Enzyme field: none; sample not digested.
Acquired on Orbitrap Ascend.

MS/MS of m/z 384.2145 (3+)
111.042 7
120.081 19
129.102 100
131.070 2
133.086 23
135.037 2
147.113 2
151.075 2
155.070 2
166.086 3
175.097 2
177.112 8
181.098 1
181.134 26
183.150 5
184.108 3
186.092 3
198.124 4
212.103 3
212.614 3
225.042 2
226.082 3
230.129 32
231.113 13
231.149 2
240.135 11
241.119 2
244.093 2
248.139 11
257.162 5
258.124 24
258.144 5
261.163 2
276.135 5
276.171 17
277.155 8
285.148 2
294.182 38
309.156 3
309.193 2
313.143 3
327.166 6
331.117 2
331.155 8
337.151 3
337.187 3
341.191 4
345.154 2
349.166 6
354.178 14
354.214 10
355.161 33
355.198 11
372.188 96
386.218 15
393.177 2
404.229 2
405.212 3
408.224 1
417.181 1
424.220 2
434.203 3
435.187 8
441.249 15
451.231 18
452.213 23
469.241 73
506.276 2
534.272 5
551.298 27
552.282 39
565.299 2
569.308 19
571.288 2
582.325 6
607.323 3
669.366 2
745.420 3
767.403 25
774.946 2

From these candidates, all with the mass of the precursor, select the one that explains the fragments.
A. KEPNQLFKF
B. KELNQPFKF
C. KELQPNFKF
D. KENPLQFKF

KENPLQFKF, labeled D.

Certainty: very high
Marked peaks:
166.086	y(1)+
294.182	y(2)+
441.249	y(3)+
569.308	y(4)+
258.144	b(2)+
372.188	b(3)+
469.241	b(4)+
582.325	b(5)+
276.171	y(2)-H2O+
277.155	y(2)-NH3+
424.220	y(3)-NH3+
212.614	y(3)-NH3++
551.298	y(4)-H2O+
552.282	y(4)-NH3+
240.135	b(2)-H2O+
241.119	b(2)-NH3+
354.178	b(3)-H2O+
355.161	b(3)-NH3+
451.231	b(4)-H2O+
452.213	b(4)-NH3+
565.299	b(5)-NH3+
184.108	int NP-CO
212.103	int NP
226.082	int EN-H2O
244.093	int EN
248.139	int QF-CO
276.135	int QF
404.229	int QFK
120.081	imm F